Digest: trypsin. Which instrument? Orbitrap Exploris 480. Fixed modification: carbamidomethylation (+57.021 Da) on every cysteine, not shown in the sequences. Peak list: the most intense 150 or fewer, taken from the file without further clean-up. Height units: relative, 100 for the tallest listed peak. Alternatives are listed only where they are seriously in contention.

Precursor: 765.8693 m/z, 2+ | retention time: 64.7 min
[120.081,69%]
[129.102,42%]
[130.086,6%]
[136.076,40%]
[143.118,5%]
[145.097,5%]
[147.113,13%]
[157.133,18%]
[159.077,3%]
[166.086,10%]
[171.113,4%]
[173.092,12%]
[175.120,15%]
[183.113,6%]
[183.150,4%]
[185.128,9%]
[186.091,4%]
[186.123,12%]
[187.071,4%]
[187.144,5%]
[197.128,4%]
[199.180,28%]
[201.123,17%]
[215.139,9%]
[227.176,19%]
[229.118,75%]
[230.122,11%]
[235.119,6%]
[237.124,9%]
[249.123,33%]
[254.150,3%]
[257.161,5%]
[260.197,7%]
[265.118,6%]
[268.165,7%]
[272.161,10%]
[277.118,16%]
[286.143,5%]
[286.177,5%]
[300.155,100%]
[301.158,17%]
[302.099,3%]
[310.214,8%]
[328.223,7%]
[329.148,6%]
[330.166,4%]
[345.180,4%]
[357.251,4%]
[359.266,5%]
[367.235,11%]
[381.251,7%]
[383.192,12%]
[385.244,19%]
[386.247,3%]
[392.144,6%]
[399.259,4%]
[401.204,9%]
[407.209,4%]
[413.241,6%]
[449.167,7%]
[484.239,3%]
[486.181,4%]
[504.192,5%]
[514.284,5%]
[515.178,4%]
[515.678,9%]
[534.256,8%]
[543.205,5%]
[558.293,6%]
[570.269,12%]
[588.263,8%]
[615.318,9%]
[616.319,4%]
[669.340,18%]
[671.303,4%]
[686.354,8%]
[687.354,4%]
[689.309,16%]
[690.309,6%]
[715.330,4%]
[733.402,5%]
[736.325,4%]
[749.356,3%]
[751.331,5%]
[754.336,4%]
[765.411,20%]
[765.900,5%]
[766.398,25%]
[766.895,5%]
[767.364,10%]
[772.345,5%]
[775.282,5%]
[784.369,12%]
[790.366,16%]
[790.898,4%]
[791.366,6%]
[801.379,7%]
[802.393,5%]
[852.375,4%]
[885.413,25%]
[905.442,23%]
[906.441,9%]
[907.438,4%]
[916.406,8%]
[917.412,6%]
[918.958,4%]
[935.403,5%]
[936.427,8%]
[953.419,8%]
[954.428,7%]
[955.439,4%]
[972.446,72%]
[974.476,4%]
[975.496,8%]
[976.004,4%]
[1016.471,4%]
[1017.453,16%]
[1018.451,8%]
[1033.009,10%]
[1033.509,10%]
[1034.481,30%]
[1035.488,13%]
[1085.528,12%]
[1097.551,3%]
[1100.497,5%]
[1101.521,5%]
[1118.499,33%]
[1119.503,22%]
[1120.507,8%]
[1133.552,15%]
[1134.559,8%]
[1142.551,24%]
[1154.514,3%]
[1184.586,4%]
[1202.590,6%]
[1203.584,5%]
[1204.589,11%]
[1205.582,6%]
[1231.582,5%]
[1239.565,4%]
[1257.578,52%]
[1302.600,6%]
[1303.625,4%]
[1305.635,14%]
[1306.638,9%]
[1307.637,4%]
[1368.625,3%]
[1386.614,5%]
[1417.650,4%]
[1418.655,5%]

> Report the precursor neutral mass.
Neutral mass: 1529.724 Da; formula: (m/z − 1.00728) × 2.

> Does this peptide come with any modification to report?
No modification to report.

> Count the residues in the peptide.
Length: 14 residues.

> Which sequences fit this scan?
IDAITTDDAGKTYF
Chance of being right: 99%

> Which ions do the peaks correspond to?
immonium F (120.081) | immonium Y (136.076) | y1 (166.086) | a2 (201.123) | b2 (229.118) | b2 iso1 (230.122) | internal-AGK (257.161) | internal-AIT-H2O (268.165) | a3 (272.161) | internal-AIT (286.177) | b3 (300.155) | b3 iso1 (301.158) | internal-DDA (302.099) | y2 (329.148) | a4 (385.244) | a4 iso1 (386.247) | internal-DAIT (401.204) | b4 (413.241) | b5 (514.284) | y4 (558.293) | y5 (615.318) | y5 iso1 (616.319) | y6 (686.354) | y6 iso1 (687.354) | y7 (801.379) | y8 (916.406) | y8 iso1 (917.412) | y9 (1017.453) | y9 iso1 (1018.451) | y10-H2O (1100.497) | y10 (1118.499) | y10 iso1 (1119.503) | y10 iso2 (1120.507) | b12-H2O (1184.586) | b12 (1202.590) | b12 iso1 (1203.584) | y11 (1231.582) | y13 (1417.650) | y13 iso1 (1418.655)

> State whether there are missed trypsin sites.
1, on the C-terminal side of K11.

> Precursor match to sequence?
The computed m/z is 765.8698; the error is therefore -0.6 ppm.